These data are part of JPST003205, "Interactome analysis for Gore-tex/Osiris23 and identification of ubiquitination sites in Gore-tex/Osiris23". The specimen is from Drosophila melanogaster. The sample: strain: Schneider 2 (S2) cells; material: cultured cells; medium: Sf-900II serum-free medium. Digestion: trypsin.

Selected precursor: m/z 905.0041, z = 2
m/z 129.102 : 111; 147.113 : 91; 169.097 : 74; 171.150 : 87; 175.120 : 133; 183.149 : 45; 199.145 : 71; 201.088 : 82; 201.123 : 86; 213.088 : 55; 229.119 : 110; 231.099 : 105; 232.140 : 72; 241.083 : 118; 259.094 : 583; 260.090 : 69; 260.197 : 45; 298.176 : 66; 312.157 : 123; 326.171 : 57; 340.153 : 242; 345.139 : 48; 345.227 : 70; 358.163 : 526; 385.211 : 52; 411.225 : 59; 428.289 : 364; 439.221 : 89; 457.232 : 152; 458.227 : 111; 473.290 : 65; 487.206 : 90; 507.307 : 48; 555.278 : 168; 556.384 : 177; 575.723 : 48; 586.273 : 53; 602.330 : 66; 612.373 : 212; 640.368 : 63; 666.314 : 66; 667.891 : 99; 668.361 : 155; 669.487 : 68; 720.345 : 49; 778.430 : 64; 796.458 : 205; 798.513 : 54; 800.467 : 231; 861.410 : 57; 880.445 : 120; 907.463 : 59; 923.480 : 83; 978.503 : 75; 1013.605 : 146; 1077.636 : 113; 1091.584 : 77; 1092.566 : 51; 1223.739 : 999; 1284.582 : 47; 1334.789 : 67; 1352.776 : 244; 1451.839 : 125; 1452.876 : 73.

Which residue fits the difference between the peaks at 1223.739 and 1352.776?
They sit 129.037 apart, and that matches glutamate (E) (residue mass 129.043).

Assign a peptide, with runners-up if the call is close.
  EEVVEPLSQELKPALK | 99%

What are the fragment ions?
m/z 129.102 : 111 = y1-18; 147.113 : 91 = y1; 169.097 : 74 = int(PA); 171.150 : 87 = int(VV-28); 175.120 : 133 = ?; 183.149 : 45 = ?; 199.145 : 71 = int(VV); 201.088 : 82 = ?; 201.123 : 86 = int(LS); 213.088 : 55 = ?; 229.119 : 110 = int(EV); 231.099 : 105 = a2; 232.140 : 72 = ?; 241.083 : 118 = b2-18; 259.094 : 583 = b2; 260.090 : 69 = ?; 260.197 : 45 = y2; 298.176 : 66 = int(PLS); 312.157 : 123 = ?; 326.171 : 57 = int(VEP); 340.153 : 242 = b3-18; 345.139 : 48 = int(SQE); 345.227 : 70 = ?; 358.163 : 526 = b3; 385.211 : 52 = ?; 411.225 : 59 = ?; 428.289 : 364 = y4; 439.221 : 89 = b4-18; 457.232 : 152 = b4; 458.227 : 111 = int(LSQE); 473.290 : 65 = ?; 487.206 : 90 = ?; 507.307 : 48 = y9^2; 555.278 : 168 = int(PLSQE); 556.384 : 177 = y5; 575.723 : 48 = ?; 586.273 : 53 = b5; 602.330 : 66 = ?; 612.373 : 212 = y11^2; 640.368 : 63 = ?; 666.314 : 66 = ?; 667.891 : 99 = y12-18^2; 668.361 : 155 = int(PLSQEL); 669.487 : 68 = ?; 720.345 : 49 = ?; 778.430 : 64 = ?; 796.458 : 205 = ?; 798.513 : 54 = y7; 800.467 : 231 = ?; 861.410 : 57 = ?; 880.445 : 120 = ?; 907.463 : 59 = ?; 923.480 : 83 = ?; 978.503 : 75 = ?; 1013.605 : 146 = y9; 1077.636 : 113 = ?; 1091.584 : 77 = ?; 1092.566 : 51 = ?; 1223.739 : 999 = y11; 1284.582 : 47 = ?; 1334.789 : 67 = y12-18; 1352.776 : 244 = y12; 1451.839 : 125 = y13; 1452.876 : 73 = ?.

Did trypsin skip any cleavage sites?
None were missed.

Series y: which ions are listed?
y1, y2, y4, y5, y7, y9, y11, y12 and y13.

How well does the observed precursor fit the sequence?
m/z calculated: 905.0038. Resulting error: +0.3 ppm.

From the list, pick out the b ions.
b2, b3, b4 and b5.